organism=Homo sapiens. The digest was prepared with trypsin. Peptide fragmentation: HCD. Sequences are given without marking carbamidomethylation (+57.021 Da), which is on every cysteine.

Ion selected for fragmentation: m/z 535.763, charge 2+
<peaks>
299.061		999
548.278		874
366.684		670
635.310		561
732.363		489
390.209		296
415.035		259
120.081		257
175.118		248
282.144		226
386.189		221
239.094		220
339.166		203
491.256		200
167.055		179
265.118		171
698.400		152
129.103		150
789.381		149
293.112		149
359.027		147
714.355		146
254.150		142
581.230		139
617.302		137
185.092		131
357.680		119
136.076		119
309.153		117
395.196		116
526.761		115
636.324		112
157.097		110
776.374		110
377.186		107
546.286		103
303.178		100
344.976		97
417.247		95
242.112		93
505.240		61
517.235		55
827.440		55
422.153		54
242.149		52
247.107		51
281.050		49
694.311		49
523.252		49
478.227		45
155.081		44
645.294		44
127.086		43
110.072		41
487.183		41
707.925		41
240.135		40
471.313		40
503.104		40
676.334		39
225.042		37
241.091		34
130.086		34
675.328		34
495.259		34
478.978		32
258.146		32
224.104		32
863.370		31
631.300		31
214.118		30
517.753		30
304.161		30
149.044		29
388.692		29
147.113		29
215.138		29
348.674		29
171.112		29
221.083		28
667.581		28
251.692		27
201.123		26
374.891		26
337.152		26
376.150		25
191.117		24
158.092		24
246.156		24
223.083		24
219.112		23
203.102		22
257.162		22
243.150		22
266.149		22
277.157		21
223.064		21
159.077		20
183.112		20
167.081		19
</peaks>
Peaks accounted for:
  175.118 y1 +R
  246.156 y2 +A
  303.178 y3 +G
  390.209 y4 +S
  491.256 y5 +T
  548.278 y6 +G
  635.310 y7 +S
  732.363 y8 +P
  366.684 y8^2+
  789.381 y9 +G
  395.196 y9^2+
  282.144 b3 +[-17.0265]-QGL
  339.166 b4 +G
  523.252 b6 +PS
  158.092 y1-17
  617.302 y7-18
  309.153 y7-18^2+
  714.355 y8-18
  357.680 y8-18^2+
  386.189 y9-18^2+
  265.118 b3-17
  505.240 b6-18
  254.150 a3
  495.259 a6
  526.761 p-18^2+
  127.086 GP-28 internal
  155.081 GP internal
  157.097 PS-28 internal
  159.077 GT internal
  167.081 PS-18 internal
  171.112 GL internal
  185.092 PS internal
  224.104 GPS-18 internal
  242.112 GPS internal
Best hit: [-17.0265]-QGLGPSGTSGAR (very high, 99%)
Modifications: cyclisation to pyroglutamate on the N-terminus; Theoretical neutral mass: 1069.5152 Da; Matched intensity: 54%; Backbone bonds with an ion: 9 of 11; Protein match: General transcription factor 3C polypeptide 5 (GTF3C5, Q9Y5Q8); Measured neutral mass: 1069.511 Da